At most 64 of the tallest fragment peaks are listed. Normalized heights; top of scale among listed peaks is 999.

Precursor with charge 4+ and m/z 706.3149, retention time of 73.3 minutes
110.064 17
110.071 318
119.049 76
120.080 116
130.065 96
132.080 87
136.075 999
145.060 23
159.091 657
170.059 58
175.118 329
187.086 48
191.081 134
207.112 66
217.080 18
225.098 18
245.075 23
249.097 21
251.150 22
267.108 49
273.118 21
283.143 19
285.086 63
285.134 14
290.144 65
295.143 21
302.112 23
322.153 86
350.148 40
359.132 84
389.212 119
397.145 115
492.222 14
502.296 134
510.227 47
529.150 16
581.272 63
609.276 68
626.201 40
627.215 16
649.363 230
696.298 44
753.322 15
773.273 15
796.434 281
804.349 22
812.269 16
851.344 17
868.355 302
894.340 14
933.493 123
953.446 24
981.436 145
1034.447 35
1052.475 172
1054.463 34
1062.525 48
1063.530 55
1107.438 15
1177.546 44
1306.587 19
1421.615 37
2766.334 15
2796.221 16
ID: DGWLHSGDIAYWDEDEHFFIVDR
Est. probability: 0.50
Not ruled out: DGWLHSGDLAYWDEDEHFFIVDR, probability 0.50
The I/L forms fit the peaks equally well.
Neutral mass: 2821.230 Da
Assigned peaks (top candidate):
136.075 → immonium Y
159.091 → immonium W
175.118 → y1
110.071 → immonium H
868.355 → b8
796.434 → y6
649.363 → y5
1052.475 → b10
981.436 → b9
502.296 → y4
933.493 → y7
389.212 → y3
120.080 → immonium F
397.145 → int(HSGD)
322.153 → int(YW-28)
359.132 → b3
609.276 → b5
290.144 → y2
1063.530 → y8 iso1
267.108 → int(EH)
1062.525 → y8
696.298 → b6
1177.546 → y9
350.148 → int(YW)
1421.615 → y11
1034.447 → b10-18
953.446 → a9
302.112 → int(WD)
145.060 → a2
245.075 → int(DE)
251.150 → int(LH)
804.349 → y12^2+
273.118 → y2-17
295.143 → int(FF)
249.097 → int(EH-18)
1306.587 → y10
225.098 → int(HS)
217.080 → int(DE-28)
753.322 → b7
285.134 → int(HF)

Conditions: The proteins underwent trypsin digestion. Tandem mass spectra were obtained on Q Exactive by means of HCD fragmentation.